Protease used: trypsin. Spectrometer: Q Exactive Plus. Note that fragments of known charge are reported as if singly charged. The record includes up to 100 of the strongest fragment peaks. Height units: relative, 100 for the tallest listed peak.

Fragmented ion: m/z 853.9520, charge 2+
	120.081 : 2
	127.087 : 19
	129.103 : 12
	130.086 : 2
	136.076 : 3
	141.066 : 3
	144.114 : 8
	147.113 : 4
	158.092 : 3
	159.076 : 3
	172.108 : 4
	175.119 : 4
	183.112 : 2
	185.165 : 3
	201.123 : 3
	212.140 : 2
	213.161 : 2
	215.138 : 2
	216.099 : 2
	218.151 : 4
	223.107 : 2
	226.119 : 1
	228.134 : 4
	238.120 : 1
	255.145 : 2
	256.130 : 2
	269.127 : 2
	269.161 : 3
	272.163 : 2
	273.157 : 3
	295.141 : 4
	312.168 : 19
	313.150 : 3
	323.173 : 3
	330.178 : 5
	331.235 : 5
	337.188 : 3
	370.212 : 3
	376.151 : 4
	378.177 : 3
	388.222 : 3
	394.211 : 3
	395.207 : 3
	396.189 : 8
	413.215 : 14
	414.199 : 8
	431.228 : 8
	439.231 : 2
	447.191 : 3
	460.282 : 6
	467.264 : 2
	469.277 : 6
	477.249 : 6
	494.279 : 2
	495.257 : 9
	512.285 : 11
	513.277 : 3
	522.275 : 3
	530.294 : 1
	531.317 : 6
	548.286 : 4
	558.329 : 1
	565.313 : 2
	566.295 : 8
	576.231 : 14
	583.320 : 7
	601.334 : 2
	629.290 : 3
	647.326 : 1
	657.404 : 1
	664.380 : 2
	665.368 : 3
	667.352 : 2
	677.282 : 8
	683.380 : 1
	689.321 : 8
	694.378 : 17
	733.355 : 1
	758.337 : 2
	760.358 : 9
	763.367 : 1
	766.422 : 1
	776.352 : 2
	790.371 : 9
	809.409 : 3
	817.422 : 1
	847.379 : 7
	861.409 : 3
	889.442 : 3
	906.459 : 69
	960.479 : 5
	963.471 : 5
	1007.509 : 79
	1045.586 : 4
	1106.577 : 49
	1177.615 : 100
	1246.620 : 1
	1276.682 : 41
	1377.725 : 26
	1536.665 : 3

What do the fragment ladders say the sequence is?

Precursor record: m/z 853.9520 | charge 2+ | neutral mass 1705.889 Da.

Stepping through the y ions from the C-terminus, beginning from water plus a proton (19.018):
y1 147.113: +128.095 = K
y2 218.151: +71.038 = A
y3 331.235: +113.084 = L/I
y4 460.282: +129.047 = E
y5 531.317: +71.035 = A
y6 694.378: +163.061 = Y
y7 809.409: +115.031 = D
y8 906.459: +97.050 = P
y9 1007.509: +101.050 = T
y10 1106.577: +99.068 = V
y11 1177.615: +71.038 = A
y12 1276.682: +99.067 = V
y13 1377.725: +101.043 = T
Difference between MH+ and the last y ion: 329.17 = a gap that this step does not resolve

Beginning at a proton (1.007), read the b ions from the N-terminus:
b2 159.076: +158.069 = tentatively A + S, or G + T, order unknown
b3 330.178: +171.102 = K(+43.01)
b4 431.228: +101.050 = T
b5 530.294: +99.066 = V
b6 601.334: +71.040 = A

Reading, N- to C-terminus: [158.069 Da]K[+43.0058]TVAVTPDYAELAK (unresolved stretches are given as masses). L = Leu or Ile.

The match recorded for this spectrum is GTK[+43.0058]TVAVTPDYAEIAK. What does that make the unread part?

Gap 158.069 -> GT (158.069)
Peptide mass: 1705.889 Da (calculated).

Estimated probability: 90%
Interpreted peaks:
129.103 → y1-18
130.086 → y1-17
136.076 → imm. Y
141.066 → b2-18
147.113 → y1
159.076 → b2
201.123 → y2-17
218.151 → y2
255.145 → internal TK[+43.0058]-18
272.163 → internal TVA
273.157 → internal TK[+43.0058]
312.168 → b3-18
313.150 → b3-17
330.178 → b3
331.235 → y3
376.151 → internal PDY
413.215 → b4-18
414.199 → b4-17
431.228 → b4
447.191 → internal PDYA
460.282 → y4
495.257 → y9-18(2+)
512.285 → b5-18
530.294 → b5
531.317 → y5
576.231 → internal PDYAE
583.320 → b6-18
601.334 → b6
683.380 → b7-17
689.321 → internal PDYAEI
694.378 → y6
809.409 → y7
889.442 → y8-17
906.459 → y8
1007.509 → y9
1106.577 → y10
1177.615 → y11
1276.682 → y12
1377.725 → y13